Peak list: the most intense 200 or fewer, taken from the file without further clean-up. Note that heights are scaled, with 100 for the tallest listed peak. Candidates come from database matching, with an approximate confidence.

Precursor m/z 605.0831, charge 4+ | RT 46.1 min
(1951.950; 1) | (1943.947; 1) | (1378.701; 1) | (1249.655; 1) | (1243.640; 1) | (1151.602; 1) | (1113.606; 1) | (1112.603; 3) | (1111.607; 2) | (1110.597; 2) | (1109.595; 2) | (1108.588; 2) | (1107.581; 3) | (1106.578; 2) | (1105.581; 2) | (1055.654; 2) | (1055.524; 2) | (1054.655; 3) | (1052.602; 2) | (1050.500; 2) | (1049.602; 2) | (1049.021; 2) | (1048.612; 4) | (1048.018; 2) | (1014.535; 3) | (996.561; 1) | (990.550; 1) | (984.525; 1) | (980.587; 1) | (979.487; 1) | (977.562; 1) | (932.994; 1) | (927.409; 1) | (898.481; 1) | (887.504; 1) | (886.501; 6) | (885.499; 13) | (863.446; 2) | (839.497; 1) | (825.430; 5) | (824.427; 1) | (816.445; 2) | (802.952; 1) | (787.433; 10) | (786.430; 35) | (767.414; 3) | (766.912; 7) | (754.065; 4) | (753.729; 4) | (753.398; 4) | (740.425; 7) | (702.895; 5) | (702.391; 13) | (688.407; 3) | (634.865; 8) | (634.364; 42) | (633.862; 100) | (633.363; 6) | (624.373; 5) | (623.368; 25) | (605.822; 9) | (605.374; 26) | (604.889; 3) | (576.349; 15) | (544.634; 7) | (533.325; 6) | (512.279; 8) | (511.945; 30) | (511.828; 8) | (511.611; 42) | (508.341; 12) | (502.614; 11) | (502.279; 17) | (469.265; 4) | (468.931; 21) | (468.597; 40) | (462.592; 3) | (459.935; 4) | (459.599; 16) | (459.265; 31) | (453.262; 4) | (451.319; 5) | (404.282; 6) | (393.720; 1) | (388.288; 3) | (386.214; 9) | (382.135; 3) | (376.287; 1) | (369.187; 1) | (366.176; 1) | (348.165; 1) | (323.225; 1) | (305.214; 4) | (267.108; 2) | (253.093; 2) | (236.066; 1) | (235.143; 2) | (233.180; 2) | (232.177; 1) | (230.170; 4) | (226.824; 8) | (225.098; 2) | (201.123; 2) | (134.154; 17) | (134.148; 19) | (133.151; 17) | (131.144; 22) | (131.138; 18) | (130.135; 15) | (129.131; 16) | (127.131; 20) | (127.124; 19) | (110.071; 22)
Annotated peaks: 451.319 [y(1)+ +K[TMTpro]], 508.341 [y(2)+ +G], 623.368 [y(3)+ +S[Formyl]], 786.430 [y(4)+ +Y], 393.720 [y(4)++], 885.499 [y(5)+ +V], 1014.535 [y(6)+ +E], 1151.602 [y(7)+ +H], 404.282 [b(1)+ +[TMTpro]-V], 533.325 [b(2)+ +E], 511.828 [b(4)++ +GK[TMTpro]], 576.349 [b(5)++ +E], 633.862 [b(6)++ +D], 702.391 [b(7)++ +H], 468.597 [b(7)+++], 766.912 [b(8)++ +E], 511.611 [b(8)+++], 816.445 [b(9)++ +V], 544.634 [b(9)+++], 376.287 [a(1)+], 225.098 [internal DH-CO], 253.093 [internal DH], 267.108 [internal HE], 348.165 [internal HEV-H2O], 366.176 [internal HEV], 382.135 [internal EDH], 110.071 [immonium H], 305.214 [tag ion], 127.124 [reporter ion], 127.131 [reporter ion], 129.131 [reporter ion], 130.135 [reporter ion], 131.138 [reporter ion], 131.144 [reporter ion], 133.151 [reporter ion], 134.148 [reporter ion], 134.154 [reporter ion], 468.931 [b(7)+++ isotope], 469.265 [b(7)+++ 2nd isotope], 511.945 [b(8)+++ isotope], 512.279 [b(8)+++ 2nd isotope], 624.373 [y(3)+ isotope], 634.364 [b(6)++ isotope], 634.865 [b(6)++ 2nd isotope], 702.895 [b(7)++ isotope], 767.414 [b(8)++ isotope], 787.433 [y(4)+ isotope], 886.501 [y(5)+ isotope], 887.504 [y(5)+ 2nd isotope]
Candidate peptides:
  [TMTpro]-VEGK[TMTpro]EDHEVYS[Formyl]GK[TMTpro] (0.90)
Elemental formula: C88[13C]21H172N20[15N]6O34; Precursor mass error: -0.9 ppm; Intensity explained: 74%; Taxon: Bdellovibrio bacteriovorus; Measured neutral mass: 2416.303 Da; Order not shown by the fragments: G3-K4

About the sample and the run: Enzyme: trypsin. Run on Orbitrap Fusion Lumos.